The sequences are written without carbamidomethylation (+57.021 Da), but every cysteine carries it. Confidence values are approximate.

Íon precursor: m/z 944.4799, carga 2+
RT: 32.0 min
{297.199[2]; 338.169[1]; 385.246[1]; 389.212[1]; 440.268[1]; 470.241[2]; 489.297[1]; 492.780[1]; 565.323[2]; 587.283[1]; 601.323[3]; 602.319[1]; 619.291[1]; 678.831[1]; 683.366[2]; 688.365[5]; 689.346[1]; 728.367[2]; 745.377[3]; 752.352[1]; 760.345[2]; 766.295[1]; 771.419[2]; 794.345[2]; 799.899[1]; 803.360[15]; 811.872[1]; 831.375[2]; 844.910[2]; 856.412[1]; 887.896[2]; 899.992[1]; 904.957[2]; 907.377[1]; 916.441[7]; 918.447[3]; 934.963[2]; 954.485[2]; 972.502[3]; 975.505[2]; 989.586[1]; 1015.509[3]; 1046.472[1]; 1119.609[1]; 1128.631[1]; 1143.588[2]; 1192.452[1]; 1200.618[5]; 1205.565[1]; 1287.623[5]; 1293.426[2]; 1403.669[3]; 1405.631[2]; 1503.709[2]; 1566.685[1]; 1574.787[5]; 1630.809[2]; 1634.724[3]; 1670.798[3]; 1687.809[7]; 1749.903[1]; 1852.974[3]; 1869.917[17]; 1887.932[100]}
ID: LSLATDSGQVIDSSGYFK
Chance of being right: 99%
Mods: none | Molecular formula: C83H130N20O30 | Precursor error: +10.1 ppm | Matched intensity: 62% | Backbone bonds with an ion: 9 of 17 | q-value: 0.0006 | Precursor neutral mass: 1886.945 Da
Peaks accounted for: 385.246 [b4], 601.323 [b6], 745.377 [b8], 752.352 [y14 2+], 803.360 [y7], 856.412 [b9-NH3], 916.441 [y8], 954.485 [b10-H2O], 972.502 [b10], 1015.509 [y9], 1143.588 [y10], 1200.618 [b12], 1287.623 [b13], 1503.709 [y14], 1670.798 [y16-NH3], 1687.809 [y16], 1887.932 [precursor]

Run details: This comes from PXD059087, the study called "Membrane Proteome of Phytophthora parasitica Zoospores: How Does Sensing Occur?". Material from Phytophthora nicotianae was analysed. The sample: material: zoospore cell body membrane fraction; time: zoospore stage; medium: V8 liquid medium, then 2% water agar for 7 days, zoospores released in water; extract: membrane-enriched (Mem-PER), SDS-PAGE gel band in-gel tryptic digest. Proteolysis was carried out with trypsin. Source instrument: timsTOF Pro.